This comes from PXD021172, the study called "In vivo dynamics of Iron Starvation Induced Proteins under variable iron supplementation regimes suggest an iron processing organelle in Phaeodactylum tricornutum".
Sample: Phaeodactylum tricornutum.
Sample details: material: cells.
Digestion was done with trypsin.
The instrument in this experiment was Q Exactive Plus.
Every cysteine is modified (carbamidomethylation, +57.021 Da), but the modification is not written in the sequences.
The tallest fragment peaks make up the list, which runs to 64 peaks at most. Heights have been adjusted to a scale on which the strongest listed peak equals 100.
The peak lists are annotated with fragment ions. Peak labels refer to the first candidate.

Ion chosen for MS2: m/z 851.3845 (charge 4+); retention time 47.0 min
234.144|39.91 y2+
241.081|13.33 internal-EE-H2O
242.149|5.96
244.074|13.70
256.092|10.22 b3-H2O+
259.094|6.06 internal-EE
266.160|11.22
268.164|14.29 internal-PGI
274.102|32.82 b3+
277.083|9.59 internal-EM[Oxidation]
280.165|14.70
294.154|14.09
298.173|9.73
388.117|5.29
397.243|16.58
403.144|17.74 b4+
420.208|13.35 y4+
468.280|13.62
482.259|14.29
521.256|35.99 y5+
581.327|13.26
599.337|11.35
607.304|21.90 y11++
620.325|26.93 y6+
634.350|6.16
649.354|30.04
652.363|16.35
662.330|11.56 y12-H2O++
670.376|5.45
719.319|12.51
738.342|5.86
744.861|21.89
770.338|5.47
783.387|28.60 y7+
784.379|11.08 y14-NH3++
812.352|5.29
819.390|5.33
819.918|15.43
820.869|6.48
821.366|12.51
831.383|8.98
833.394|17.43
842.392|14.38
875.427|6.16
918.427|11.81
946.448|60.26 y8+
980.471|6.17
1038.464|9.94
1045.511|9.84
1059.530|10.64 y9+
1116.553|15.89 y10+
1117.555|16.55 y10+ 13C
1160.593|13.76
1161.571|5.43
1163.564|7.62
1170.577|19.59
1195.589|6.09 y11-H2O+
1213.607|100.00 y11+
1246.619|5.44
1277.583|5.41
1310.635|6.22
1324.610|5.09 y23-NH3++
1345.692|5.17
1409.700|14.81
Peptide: SGEEM[Oxidation]TSLDDYVGRM[Oxidation]DDKQPGIYYVTGESK (confidence 90%)
Elemental formula: C143H220N36O56S2
Species: Phaeodactylum tricornutum
Precursor neutral mass: 3401.509 Da